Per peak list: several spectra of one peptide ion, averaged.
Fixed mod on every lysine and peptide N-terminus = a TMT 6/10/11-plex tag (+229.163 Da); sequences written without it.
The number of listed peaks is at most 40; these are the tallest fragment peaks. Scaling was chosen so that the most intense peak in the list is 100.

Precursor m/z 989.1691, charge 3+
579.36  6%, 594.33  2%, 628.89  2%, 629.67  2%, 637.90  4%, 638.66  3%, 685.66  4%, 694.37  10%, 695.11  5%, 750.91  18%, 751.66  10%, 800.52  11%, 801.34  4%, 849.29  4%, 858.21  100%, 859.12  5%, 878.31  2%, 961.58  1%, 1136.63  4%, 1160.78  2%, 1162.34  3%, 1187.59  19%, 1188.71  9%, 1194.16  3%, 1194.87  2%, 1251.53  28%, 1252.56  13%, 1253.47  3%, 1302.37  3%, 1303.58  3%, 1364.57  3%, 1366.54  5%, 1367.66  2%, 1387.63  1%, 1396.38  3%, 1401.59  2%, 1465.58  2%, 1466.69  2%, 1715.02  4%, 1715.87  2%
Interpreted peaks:
- 1251.53: y10
- 1366.54: y11
- 1465.58: y12
- 1194.16: y21++
- 579.36: b3
- 1187.59: b9
- 594.33: b9++
- 637.90: b10++
- 1387.63: b11
- 694.37: b11++
- 750.91: b12++
- 800.52: b13++
- 1715.02: b14
- 858.21: b14++
- 1396.38: b23++
- 1136.63: y9-H2O
- 1188.71: b9 isotope
- 1252.56: y10 isotope
- 1367.66: y11 isotope
- 1715.87: b14 isotope
Match: AYDRNPGLASLLVDPEFAQEIM[Oxidation]DR, probability 90%
Modifications: oxidation on M22
Elemental formula: C127[13C]4H206N33[15N]O42S
Calculated monoisotopic mass: 2964.4854 Da
Residues whose order the peaks leave open: A1-D3, R4-A9, P15-D23

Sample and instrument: The sample comes from Zea mays. For these spectra the fragmentation method was CID. The fragment scans are low resolution (about ±0.5 m/z).